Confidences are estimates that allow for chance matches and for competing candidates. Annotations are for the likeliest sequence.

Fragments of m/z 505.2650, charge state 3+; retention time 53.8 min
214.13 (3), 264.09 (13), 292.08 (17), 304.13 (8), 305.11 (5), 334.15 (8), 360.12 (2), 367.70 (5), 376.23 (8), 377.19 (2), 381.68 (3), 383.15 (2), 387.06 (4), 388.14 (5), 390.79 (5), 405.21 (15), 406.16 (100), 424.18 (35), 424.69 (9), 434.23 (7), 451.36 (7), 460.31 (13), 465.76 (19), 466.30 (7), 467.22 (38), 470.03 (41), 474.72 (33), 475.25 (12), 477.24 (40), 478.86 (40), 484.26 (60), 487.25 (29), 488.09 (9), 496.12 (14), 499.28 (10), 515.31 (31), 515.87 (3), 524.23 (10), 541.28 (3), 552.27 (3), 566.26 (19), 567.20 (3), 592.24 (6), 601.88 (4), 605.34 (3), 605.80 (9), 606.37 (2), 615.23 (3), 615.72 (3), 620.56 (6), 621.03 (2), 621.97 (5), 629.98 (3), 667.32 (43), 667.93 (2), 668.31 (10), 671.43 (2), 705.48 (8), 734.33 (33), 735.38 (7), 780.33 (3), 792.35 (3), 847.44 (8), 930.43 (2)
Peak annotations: 304.13: y2 +ER, 467.22: y3 +Y, 566.26: y4 +V, 667.32: y5 +T, 780.33: y6 +I, 390.79: y6^2, 605.34: b4, 734.33: b5 +E, 367.70: b5^2, 847.44: b6 +I, 424.18: b6^2, 474.72: b7^2 +T, 524.23: b8^2 +V, 605.80: b9^2 +Y, 465.76: b7-H2O^2, 515.31: b8-H2O^2, 499.28: p-H2O^3, 567.20: y4 isotope, 735.38: b5 isotope
What it could be:
#1 [TMTpro]-GGADEITVYER [99%]
Mods: a TMTpro tag on the N-terminus
Chemical formula: C59[13C]7H105N15[15N]2O23
Monoisotopic mass: 1512.7745 Da
Precursor error: -0.9 ppm
Matched intensity: 37%
Bond coverage: 6 of 10
Protein match: Salicylate hydroxylase (KY5_6593c, A0A291QIS9)
Observed mass: 1512.773 Da
Order not fixed by the main ion series: G1-D4, E10-R11

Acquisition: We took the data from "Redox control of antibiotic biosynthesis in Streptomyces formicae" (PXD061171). Sample origin: Streptomyces formicae. Protease: trypsin. The spectra come from Orbitrap Eclipse, and fragmentation was by CID. Fragment tolerance: 0.5 m/z.